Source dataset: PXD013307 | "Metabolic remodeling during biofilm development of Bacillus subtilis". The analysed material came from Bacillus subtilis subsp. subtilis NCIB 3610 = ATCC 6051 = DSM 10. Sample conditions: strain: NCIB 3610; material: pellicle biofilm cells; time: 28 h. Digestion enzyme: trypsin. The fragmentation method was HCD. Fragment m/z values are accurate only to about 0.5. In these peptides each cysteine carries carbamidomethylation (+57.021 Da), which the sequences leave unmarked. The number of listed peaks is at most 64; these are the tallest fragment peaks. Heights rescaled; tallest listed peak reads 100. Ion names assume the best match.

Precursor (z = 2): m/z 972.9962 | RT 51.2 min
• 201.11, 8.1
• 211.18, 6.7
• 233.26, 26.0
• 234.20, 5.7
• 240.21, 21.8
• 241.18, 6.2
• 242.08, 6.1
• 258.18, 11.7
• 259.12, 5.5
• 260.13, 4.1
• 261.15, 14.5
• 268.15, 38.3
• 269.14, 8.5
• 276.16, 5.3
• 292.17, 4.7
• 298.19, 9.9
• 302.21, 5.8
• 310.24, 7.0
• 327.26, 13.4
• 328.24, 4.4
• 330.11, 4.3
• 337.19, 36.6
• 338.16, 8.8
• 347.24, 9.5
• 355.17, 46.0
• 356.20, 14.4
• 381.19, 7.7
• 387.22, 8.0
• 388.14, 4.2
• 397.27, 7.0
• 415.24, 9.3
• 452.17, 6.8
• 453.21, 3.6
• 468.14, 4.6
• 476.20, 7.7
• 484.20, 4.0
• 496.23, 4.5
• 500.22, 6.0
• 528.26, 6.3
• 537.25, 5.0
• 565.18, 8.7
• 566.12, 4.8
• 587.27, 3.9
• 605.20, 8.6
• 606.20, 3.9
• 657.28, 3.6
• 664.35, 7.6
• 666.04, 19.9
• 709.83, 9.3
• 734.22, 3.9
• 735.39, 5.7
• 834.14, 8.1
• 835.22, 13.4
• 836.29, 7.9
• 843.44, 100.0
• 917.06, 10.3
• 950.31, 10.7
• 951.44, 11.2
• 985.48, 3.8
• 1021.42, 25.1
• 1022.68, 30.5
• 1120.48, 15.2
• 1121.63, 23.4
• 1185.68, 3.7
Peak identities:
m/z 276.16: y2
m/z 347.24: y3
m/z 476.20: y4
m/z 605.20: y5
m/z 734.22: y6
m/z 835.22: y7
m/z 950.31: y8
m/z 1021.42: y9
m/z 1120.48: y10
m/z 666.04: y12^2
m/z 709.83: y13^2
m/z 261.15: b2
m/z 415.24: b4
m/z 528.26: b5
m/z 258.18: y2-H2O
m/z 834.14: y16-H2O^2
m/z 397.27: b4-H2O
m/z 233.26: a2
m/z 387.22: a4
m/z 500.22: a5
m/z 606.20: y5 iso1
m/z 836.29: y7 iso1
Likeliest peptide: IFPGISPIVADTEEEAEK
Estimated probability: 99%
Modified residues: none | Theoretical neutral mass: 1943.9728 Da | Precursor mass error: +2.6 ppm | Explained intensity: 31% | Bonds covered: 13 of 17 | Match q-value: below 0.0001 | Protein match: N-acetyl-S-alkylcysteine sulfoxide monooxygenase (cmoJ, O34974) | Location: 267-284 | Species: Bacillus subtilis | Neutral mass: 1943.978 Da